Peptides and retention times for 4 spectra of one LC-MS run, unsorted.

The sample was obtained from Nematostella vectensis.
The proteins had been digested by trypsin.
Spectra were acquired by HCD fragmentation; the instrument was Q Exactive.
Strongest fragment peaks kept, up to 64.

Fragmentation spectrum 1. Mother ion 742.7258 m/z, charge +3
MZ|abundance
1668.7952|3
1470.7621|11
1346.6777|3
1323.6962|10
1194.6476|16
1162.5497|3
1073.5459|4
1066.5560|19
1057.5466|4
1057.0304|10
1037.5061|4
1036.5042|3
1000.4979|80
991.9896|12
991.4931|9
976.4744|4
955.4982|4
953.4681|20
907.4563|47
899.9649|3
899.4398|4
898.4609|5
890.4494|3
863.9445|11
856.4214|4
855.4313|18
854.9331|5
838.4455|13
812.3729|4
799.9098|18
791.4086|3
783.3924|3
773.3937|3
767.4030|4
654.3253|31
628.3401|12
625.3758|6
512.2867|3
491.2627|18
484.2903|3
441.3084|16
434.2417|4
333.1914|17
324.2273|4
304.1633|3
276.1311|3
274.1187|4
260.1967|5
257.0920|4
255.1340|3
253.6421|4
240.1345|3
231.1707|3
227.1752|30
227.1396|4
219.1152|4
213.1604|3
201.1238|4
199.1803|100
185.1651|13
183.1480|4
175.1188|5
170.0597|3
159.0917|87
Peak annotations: 333.1914 y2; 434.2417 y3; 491.2627 y4; 654.3253 y5; 767.4030 y6; 838.4455 y7; 953.4681 y8; 1066.5560 y9; 1194.6476 y10; 1323.6962 y11; 1470.7621 y12; 799.9098 y14(2+); 863.9445 y15(2+); 907.4563 y16(2+); 1000.4979 y17(2+); 1057.0304 y18(2+); 227.1752 b2; 628.3401 b5; 791.4086 y14-NH3(2+); 854.9331 y15-H2O(2+); 855.4313 y15-NH3(2+); 898.4609 y16-H2O(2+); 991.4931 y17-H2O(2+); 991.9896 y17-NH3(2+); 199.1803 a2; 274.1187 int(WS); 159.0917 imm. W
Top candidate: IIWSQGAFEKLDAIYGTWK (secure, 99%)
Elution time: 122.9 minutes

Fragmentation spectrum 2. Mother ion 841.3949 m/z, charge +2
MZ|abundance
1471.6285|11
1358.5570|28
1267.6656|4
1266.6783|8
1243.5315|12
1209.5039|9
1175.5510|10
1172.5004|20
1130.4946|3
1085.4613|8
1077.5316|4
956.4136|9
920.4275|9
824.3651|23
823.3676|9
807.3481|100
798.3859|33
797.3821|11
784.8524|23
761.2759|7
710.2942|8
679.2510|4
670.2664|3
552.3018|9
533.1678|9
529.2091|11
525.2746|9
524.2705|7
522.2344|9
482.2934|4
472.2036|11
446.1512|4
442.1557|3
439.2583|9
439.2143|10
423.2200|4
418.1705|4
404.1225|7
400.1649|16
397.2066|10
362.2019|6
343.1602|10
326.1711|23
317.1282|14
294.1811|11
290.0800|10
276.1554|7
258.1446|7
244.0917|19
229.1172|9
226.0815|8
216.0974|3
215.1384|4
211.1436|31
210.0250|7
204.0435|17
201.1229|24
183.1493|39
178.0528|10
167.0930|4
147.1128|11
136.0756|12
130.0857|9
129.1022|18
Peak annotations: 147.1128 y1; 276.1554 y2; 439.2143 y3; 552.3018 y4; 956.4136 y8; 1085.4613 y9; 1172.5004 y10; 1243.5315 y11; 1358.5570 y12; 1471.6285 y13; 784.8524 y14(2+); 211.1436 b2; 439.2583 b4; 1130.4946 b11; 129.1022 y1-H2O; 130.0857 y1-NH3; 258.1446 y2-H2O; 824.3651 y7-NH3; 183.1493 a2; 326.1711 int(PID); 397.2066 int(PIDA); 136.0756 imm. Y
Top candidate: LPIDASEDSSDLYEK (secure, 99%)
Elution time: 78.6 minutes

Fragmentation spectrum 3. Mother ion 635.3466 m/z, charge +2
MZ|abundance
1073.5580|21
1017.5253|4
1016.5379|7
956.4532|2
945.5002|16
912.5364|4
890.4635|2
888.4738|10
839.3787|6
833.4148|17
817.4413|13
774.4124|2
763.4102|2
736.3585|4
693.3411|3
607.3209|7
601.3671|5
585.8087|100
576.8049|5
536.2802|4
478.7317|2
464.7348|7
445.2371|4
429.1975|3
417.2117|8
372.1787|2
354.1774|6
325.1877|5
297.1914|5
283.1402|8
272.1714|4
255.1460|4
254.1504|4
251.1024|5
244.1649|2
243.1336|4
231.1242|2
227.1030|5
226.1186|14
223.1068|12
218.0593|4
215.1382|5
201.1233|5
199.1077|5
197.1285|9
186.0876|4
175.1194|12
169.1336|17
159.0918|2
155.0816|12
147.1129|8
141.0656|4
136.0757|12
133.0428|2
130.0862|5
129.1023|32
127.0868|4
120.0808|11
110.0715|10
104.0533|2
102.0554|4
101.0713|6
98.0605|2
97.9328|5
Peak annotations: 175.1194 y1; 601.3671 y5; 817.4413 y7; 888.4738 y8; 945.5002 y9; 1016.5379 y10; 1073.5580 y11; 585.8087 y12(2+); 197.1285 b2; 254.1504 b3; 325.1877 b4; 576.8049 y12-H2O(2+); 169.1336 a2; 297.1914 a4; 127.0868 int(PG-CO); 155.0816 int(PG); 186.0876 int(GAG); 215.1382 int(EI-CO); 226.1186 int(PGA); 243.1336 int(EI); 283.1402 int(PGAG); 354.1774 int(PGAGA); 372.1787 int(EIE); 102.0554 imm. E
Top candidate: VPGAGASEIELAR (secure, 99%)
Elution time: 66.8 minutes

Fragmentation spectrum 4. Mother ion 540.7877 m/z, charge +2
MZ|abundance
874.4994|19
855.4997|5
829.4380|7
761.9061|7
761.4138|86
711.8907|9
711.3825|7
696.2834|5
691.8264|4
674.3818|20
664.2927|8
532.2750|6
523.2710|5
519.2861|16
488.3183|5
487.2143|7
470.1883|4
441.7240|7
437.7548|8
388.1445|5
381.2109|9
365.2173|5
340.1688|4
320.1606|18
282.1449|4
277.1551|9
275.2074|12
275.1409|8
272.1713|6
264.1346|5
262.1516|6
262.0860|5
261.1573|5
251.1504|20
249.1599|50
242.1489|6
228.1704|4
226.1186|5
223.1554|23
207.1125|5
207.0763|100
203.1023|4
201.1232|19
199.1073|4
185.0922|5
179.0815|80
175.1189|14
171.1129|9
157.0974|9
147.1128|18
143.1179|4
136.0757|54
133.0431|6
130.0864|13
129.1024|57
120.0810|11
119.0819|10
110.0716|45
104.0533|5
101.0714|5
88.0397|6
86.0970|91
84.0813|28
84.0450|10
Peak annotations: 147.1128 y1; 275.2074 y2; 488.3183 y4; 674.3818 y6; 761.4138 y7; 381.2109 y7(2+); 874.4994 y8; 437.7548 y8(2+); 207.0763 b1; 320.1606 b2; 129.1024 y1-H2O; 130.0864 y1-NH3; 179.0815 a1; 532.2750 precursor-NH3(2+); 201.1232 int(IS); 228.1704 int(VK); 388.1445 int(SGEN); 84.0450 imm. E-H2O; 84.0813 imm. K-NH3; 86.0970 imm. L/I; 136.0757 imm. Y
Top candidate: [Carbamyl]-YISGENVKK (probable, 85%)
Elution time: 51.7 minutes